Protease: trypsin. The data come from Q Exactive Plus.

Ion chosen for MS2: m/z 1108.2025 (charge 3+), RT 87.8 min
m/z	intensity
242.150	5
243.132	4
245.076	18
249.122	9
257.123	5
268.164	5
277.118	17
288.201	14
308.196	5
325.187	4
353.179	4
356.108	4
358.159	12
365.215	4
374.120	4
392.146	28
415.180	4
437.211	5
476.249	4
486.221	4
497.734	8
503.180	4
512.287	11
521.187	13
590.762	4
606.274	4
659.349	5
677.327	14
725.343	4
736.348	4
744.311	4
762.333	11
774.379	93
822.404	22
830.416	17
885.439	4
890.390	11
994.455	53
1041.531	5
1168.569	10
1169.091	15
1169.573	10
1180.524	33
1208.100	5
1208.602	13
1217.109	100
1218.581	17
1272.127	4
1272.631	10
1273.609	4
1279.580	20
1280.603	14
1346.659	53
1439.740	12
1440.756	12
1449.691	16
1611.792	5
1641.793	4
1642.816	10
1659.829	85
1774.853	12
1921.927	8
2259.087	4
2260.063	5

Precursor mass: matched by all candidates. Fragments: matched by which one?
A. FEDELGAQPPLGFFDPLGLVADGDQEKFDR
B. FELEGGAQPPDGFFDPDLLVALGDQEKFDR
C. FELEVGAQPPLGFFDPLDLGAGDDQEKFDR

Best fit: A
Matched b and y ions per candidate: 20 for A, 5 for B and 5 for C.

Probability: 99%
Fragment matches: 437.211 is y3 +FDR, 822.404 is y6 +QEK, 994.455 is y8 +GD, 497.734 is y8++, 1180.524 is y10 +AD, 590.762 is y10++, 1279.580 is y11 +V, 1449.691 is y13 +GL, 725.343 is y13++, 1659.829 is y15 +PL, 830.416 is y15++, 1774.853 is y16 +D, 1921.927 is y17 +F, 1168.569 is y21++, 1217.109 is y22++ +P, 277.118 is b2 +FE, 392.146 is b3 +D, 521.187 is b4 +E, 762.333 is b7 +LGA, 890.390 is b8 +Q, 677.327 is y5-NH3, 1641.793 is y15-H2O, 1642.816 is y15-NH3, 1208.100 is y22-H2O++, 1208.602 is y22-NH3++, 1272.127 is y23-H2O++, 1272.631 is y23-NH3++, 503.180 is b4-H2O, 744.311 is b7-H2O, 249.122 is a2, 242.150 is LGA internal, 243.132 is EL internal, 245.076 is ED internal, 257.123 is GAQ internal, 268.164 is PLG internal, 308.196 is PPL internal, 356.108 is EDE-H2O internal, 358.159 is DEL internal, 365.215 is PPLG internal, 374.120 is EDE internal, 415.180 is DELG internal, 512.287 is PPLGF internal, 659.349 is PPLGFF internal